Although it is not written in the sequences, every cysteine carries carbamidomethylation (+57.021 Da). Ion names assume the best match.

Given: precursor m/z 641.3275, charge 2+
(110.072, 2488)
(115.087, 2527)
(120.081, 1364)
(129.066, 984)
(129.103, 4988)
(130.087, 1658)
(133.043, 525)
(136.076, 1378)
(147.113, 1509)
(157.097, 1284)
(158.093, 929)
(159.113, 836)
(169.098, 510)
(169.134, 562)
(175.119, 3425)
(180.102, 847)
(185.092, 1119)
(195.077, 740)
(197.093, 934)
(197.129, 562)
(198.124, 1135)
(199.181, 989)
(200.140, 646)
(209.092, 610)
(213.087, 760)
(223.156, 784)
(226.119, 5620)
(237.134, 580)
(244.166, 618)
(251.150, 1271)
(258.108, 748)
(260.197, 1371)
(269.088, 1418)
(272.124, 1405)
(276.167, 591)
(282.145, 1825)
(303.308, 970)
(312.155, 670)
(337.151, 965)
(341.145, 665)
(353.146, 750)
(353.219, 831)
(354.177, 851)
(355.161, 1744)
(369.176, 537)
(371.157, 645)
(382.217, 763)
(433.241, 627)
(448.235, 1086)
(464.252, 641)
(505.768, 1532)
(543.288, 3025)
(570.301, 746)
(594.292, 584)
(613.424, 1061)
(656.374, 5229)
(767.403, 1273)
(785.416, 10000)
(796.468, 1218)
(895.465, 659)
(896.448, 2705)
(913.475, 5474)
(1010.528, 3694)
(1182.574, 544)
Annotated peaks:
- 175.12: y1
- 276.17: y2
- 543.29: y5
- 656.37: y6
- 785.42: y7
- 913.48: y8
- 1010.53: y9
- 505.77: y9^2
- 1182.57: y11
- 157.10: b2
- 272.12: b3
- 369.18: b4
- 158.09: y1-NH3
- 767.40: y7-H2O
- 895.47: y8-H2O
- 896.45: y8-NH3
- 448.24: y8-H2O^2
- 129.10: a2
- 185.09: int. DP-CO
- 198.12: int. PQ-CO
- 213.09: int. DP
- 226.12: int. PQ
- 258.11: int. QE
- 337.15: int. PQE-H2O
- 341.15: int. DPQ
- 355.16: int. PQE
Call: VGDPQELN[Ammonia-loss]GITR (likely)
Measured neutral mass: 1280.640 Da

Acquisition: Origin (species): Mus musculus. Recorded for this sample: strain: C57BL/6J; material: isolated lung alveolar type 2 cells; genotype: wild type (WT/CreERT). The protease used was trypsin. Instrument: Q Exactive HF (fragmentation by HCD).